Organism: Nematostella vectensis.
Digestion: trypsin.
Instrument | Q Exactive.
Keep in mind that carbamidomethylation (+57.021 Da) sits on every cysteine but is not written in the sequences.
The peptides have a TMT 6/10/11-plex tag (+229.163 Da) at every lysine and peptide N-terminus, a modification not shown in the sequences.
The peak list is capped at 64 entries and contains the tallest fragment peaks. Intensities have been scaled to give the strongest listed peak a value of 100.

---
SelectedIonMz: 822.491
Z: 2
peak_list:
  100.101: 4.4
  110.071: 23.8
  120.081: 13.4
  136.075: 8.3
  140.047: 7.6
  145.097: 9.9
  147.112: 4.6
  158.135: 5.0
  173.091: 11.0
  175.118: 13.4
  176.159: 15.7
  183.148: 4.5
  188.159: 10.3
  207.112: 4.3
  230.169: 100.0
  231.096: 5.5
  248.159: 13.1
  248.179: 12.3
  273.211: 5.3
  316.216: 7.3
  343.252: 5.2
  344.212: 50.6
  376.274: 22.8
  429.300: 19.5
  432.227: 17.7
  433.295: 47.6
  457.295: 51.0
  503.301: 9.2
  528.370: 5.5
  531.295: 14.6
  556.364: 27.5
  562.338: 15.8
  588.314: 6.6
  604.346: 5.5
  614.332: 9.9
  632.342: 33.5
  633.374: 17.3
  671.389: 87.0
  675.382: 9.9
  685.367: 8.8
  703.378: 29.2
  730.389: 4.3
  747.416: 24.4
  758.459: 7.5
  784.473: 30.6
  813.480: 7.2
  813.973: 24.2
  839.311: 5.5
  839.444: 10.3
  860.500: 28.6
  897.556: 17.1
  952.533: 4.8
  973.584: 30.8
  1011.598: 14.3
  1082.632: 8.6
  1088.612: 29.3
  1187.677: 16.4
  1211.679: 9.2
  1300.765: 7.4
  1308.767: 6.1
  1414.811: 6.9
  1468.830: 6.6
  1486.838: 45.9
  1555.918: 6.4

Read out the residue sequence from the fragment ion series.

The precursor appears at m/z 822.491 with charge 2+; its neutral mass is 1642.967 Da.

Reading the y ions from the C-terminus, with water plus a proton (19.018) as the start:
y1 376.274: +357.256 = K(+229.16)
y2 433.295: +57.021 = G
y3 562.338: +129.043 = E
y4 633.374: +71.036 = A
y5 747.416: +114.042 = N
y6 860.500: +113.084 = L/I
y7 973.584: +113.084 = L/I
y8 1088.612: +115.028 = D
y9 1187.677: +99.065 = V
y10 1300.765: +113.088 = L/I
From the last y ion up to MH+: 343.21 = N with the terminal +229.16

b series read N-terminus first; origin at a proton (1.007):
b1 344.212: +343.205 = N with the terminal +229.16
b2 457.295: +113.083 = L/I
b3 556.364: +99.069 = V
b4 671.389: +115.025 = D
b5 784.473: +113.084 = L/I
b6 897.556: +113.083 = L/I
b7 1011.598: +114.042 = N
b8 1082.632: +71.034 = A
b9 1211.679: +129.047 = E
MH+ less water exceeds the last b ion by 414.29, corresponding to a gap that fits G + K(+229.16) (order open)

The match is NLVDILNAEGK (calculated mass 1642.966 Da). The masses do not tell L from I, so that choice is not read from the ladders.

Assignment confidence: 99%
What each peak is: 230.169: tag ion, 316.216: a1, 344.212: b1, 376.274: y1, 429.300: a2, 433.295: y2, 457.295: b2, 528.370: a3, 556.364: b3, 562.338: y3, 633.374: y4, 671.389: b4, 730.389: y5-NH3, 747.416: y5, 784.473: b5, 813.480: p-H2O^2, 813.973: p-NH3^2, 860.500: y6, 897.556: b6, 973.584: y7, 1011.598: b7, 1082.632: b8, 1088.612: y8, 1187.677: y9, 1211.679: b9, 1300.765: y10